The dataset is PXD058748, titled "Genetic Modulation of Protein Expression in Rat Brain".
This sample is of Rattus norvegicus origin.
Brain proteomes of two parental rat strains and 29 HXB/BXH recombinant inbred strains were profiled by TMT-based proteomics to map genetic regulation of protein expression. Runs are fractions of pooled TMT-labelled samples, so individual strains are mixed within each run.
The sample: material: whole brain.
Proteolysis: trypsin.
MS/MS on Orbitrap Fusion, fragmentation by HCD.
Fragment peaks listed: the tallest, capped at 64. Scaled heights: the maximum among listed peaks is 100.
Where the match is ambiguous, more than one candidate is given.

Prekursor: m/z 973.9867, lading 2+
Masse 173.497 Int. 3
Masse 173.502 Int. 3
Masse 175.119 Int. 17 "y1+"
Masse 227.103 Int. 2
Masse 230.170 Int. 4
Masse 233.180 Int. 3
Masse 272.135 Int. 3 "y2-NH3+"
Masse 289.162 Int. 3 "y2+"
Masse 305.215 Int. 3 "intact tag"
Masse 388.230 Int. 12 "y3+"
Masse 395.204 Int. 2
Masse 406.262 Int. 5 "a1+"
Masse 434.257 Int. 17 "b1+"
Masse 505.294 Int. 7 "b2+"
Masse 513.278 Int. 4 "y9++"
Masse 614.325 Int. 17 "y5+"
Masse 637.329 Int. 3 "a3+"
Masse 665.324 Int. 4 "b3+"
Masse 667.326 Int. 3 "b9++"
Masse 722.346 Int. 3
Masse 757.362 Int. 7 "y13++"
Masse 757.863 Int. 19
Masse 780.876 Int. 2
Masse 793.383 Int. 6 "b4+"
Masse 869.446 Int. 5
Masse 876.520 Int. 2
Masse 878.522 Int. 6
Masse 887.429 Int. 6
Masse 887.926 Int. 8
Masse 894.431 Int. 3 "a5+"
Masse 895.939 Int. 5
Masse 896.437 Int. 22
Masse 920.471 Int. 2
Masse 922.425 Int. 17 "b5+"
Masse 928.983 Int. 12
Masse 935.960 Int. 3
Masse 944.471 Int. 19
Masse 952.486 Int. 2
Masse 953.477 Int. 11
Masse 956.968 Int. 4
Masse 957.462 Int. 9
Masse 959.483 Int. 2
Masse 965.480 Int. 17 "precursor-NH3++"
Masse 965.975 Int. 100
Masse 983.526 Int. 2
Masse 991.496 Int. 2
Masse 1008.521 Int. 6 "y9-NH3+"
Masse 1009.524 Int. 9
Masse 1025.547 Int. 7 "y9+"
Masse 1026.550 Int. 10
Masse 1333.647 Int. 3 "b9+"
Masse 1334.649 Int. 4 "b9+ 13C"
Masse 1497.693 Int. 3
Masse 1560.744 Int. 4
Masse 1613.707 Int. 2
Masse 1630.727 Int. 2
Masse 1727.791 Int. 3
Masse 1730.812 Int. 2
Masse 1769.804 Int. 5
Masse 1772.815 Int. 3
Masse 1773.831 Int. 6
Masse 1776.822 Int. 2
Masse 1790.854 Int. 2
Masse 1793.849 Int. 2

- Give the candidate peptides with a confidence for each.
  (tmtpro)-EAC(cam)QEPASRPEVNR
Conf.: 0.99
Other contenders: nothing close

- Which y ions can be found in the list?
  y1, y2, y3, y5, y9 and y13.

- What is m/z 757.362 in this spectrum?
  Identity of m/z 757.362: y13++ - the last 13 residues (ACQEPASRPEVNR), charge 2+.